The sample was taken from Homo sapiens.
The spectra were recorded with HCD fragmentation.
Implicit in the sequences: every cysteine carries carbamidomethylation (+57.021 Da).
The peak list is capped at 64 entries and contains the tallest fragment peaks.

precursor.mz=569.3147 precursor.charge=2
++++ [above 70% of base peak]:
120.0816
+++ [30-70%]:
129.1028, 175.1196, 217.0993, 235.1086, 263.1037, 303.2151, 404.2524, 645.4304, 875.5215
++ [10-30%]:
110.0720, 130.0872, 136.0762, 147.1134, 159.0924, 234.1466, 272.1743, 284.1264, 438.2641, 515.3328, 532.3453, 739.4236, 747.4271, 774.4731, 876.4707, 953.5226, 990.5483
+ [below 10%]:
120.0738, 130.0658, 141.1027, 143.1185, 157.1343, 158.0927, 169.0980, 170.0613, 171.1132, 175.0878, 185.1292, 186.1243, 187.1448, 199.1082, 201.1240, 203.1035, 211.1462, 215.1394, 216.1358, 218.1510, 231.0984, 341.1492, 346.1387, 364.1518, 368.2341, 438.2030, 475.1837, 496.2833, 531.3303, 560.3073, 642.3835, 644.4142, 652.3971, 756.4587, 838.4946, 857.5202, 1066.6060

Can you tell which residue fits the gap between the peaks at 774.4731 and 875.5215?
Observed difference: 101.0484. Matching residue: threonine (T). Residue mass: 101.0477.

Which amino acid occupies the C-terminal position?
Residue: lysine (K).

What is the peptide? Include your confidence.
{"FDTELKGLSK": "99%"}

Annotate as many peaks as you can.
[(120.0816, "imm F"), (235.1086, "a2+"), (129.1028, "y1-H2O+"), (404.2524, "y4+"), (875.5215, "y8+"), (263.1037, "b2+"), (645.4304, "y6+"), (130.0872, "y1-NH3+"), (438.2641, "y8++"), (532.3453, "y5+"), (234.1466, "y2+"), (990.5483, "y9+"), (147.1134, "y1+"), (774.4731, "y7+"), (231.0984, "int TE"), (201.1240, "int LS"), (346.1387, "b3-H2O+"), (364.1518, "b3+"), (203.1035, "int TE-CO"), (216.1358, "y2-H2O+"), (756.4587, "y7-H2O+"), (560.3073, "precursor-H2O++"), (143.1185, "int GL-CO"), (186.1243, "int KG"), (475.1837, "b4-H2O+"), (171.1132, "int GL"), (857.5202, "y8-H2O+")]

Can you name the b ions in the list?
b2 and b3.

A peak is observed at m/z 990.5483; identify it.
The peak at m/z 990.5483 is the ion y9+, which here means the last 9 residues (DTELKGLSK), charge 1+.

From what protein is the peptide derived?
Sarcoplasmic/endoplasmic reticulum calcium ATPase 2 (ATP2A2, P16615), residues 455 to 464.

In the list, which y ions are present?
y1, y2, y4, y5, y6, y7, y8 and y9.